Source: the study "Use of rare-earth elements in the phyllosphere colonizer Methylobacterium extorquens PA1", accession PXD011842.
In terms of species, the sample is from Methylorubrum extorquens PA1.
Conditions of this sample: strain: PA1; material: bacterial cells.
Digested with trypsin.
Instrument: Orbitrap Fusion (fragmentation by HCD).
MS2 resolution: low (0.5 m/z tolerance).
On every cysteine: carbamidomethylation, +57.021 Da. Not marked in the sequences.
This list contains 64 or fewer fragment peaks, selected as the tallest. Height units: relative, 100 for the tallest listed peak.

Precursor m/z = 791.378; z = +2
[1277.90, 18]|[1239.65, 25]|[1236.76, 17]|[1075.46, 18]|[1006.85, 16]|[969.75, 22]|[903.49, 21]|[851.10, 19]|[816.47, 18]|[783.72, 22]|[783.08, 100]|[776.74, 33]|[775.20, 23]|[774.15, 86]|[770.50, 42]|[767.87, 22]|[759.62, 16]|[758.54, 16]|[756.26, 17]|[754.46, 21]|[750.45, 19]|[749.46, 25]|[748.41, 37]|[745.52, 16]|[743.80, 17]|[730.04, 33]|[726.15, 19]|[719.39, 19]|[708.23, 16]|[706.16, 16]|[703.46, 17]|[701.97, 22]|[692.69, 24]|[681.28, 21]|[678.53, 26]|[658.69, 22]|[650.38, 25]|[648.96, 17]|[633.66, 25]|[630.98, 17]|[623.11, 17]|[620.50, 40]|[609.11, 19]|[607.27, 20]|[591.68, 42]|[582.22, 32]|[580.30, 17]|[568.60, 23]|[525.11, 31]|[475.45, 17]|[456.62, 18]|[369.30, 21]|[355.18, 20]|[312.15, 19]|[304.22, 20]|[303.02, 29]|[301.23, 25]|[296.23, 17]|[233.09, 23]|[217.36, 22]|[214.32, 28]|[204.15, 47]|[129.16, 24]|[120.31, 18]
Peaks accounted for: y2 +HR = 312.15, y4 +GR = 525.11, y14^2+ = 726.15
Candidate sequences:
  MQMLGGSGAHSGRHR - 90%
Elemental formula: C62H104N26O19S2
Calculated mass: 1580.7412 Da
Intensity explained: 4%
From protein: Uncharacterized protein (BK022_19895, A0A1S1P214)
Measured neutral mass: 1580.741 Da
Stretches of unproven order: Q2-S11, G12-R13, H14-R15